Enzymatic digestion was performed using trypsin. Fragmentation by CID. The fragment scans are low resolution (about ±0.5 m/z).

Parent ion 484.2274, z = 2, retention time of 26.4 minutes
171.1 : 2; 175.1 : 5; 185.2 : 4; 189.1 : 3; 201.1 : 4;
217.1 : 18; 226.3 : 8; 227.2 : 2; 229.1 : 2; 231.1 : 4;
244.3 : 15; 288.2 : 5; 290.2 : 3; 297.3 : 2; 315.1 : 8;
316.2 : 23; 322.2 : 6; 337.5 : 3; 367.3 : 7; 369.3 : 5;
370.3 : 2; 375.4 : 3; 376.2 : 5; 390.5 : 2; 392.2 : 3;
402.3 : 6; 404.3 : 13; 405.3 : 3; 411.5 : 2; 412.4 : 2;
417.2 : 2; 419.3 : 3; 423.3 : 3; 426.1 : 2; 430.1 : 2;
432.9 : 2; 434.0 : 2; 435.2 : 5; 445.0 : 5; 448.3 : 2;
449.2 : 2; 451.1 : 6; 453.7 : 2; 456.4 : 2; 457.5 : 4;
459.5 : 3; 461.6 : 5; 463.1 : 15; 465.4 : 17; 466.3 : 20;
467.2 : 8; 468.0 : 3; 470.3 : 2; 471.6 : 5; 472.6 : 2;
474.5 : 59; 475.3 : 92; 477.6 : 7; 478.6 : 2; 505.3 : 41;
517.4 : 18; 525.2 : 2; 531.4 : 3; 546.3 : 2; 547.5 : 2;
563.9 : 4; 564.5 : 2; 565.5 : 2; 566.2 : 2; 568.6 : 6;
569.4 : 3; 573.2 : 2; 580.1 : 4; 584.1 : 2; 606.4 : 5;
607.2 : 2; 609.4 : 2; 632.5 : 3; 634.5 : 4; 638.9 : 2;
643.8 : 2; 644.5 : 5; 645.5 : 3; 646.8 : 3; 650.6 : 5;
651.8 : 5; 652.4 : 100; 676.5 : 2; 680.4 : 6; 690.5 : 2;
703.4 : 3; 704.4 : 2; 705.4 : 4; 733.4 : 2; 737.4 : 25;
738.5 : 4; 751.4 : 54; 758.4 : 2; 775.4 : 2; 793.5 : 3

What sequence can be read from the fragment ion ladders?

The precursor at m/z 484.2274 with charge 2+ has a neutral mass of 966.440 Da.

y series (read from the C-terminus; start 19.018, water plus a proton):
y1 175.1: +156.1 = R
y2 290.2: +115.1 = D
y3 404.3: +114.1 = N
y4 505.3: +101.0 = T
y5 652.4: +147.1 = F
y6 751.4: +99.0 = V
Remaining mass between the last y ion and MH+: 216.0 = possibly C + L/I, or D + T, or E + S (order not shown)

We read the b series from the N-terminus, starting from a proton (1.007):
b2 217.1: +216.1 = possibly C + L/I, or D + T, or E + S (order not shown)
b3 316.2: +99.1 = V
b4 463.1: +146.9 = F
b ion 793.5: +330.4 = a gap of unknown composition
MH+ minus water minus the last b ion: 155.9 = R

Sequence with mass gaps: <gap 216.1>VFTNDR.

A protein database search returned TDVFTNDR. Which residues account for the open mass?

216.1 Da is TD, whose residues add up to 216.075.
The peptide's calculated mass is 966.441 Da.

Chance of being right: 0.99
Peak assignments: 175.1: y1 | 290.2: y2 | 404.3: y3 | 505.3: y4 | 652.4: y5 | 751.4: y6 | 217.1: b2 | 316.2: b3 | 463.1: b4 | 793.5: b7 | 244.3: y4-H2O^2 | 733.4: y6-H2O | 775.4: b7-H2O | 189.1: a2 | 288.2: a3 | 475.3: precursor-H2O^2 | 405.3: y3+i